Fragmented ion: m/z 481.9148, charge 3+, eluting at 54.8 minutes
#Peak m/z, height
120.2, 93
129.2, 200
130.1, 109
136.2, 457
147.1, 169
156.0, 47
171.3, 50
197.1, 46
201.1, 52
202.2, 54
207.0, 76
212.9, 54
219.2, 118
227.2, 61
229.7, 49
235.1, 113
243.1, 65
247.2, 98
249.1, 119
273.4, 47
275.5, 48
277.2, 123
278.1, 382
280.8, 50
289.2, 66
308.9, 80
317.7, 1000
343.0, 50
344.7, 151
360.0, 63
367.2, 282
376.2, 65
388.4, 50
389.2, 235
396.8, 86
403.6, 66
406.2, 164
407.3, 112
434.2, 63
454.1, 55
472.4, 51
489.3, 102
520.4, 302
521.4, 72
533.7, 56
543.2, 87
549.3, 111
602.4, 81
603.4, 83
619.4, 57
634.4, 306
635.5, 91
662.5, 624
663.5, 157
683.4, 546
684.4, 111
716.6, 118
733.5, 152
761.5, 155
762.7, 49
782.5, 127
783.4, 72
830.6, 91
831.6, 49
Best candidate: GYRDGIVYLEMK - 0.99
Modifications: none | Monoisotopic mass: 1442.7228 Da | Matched intensity: 41% | Cleavages seen: 7 of 11 | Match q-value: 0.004 | Neutral mass: 1442.723 Da | Order not shown by the fragments: G1-G5
Ion assignments:
147.1	y1
278.1	y2
407.3	y3
520.4	y4
683.4	y5
782.5	y6
549.3	b5
662.5	b6
761.5	b7
129.2	y1-H2O
603.4	y10-H2O++
136.2	immonium Y
521.4	y4 13C
663.5	b6 13C
684.4	y5 13C
783.4	y6 13C

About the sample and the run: Organism(s): Methylorubrum extorquens PA1. Recorded for this sample: strain: PA1; material: bacterial cells; setting: in planta (Arabidopsis thaliana phyllosphere). Proteolytic enzyme: trypsin. Acquired on Orbitrap Fusion with HCD. MS2 resolution: low (0.5 m/z tolerance).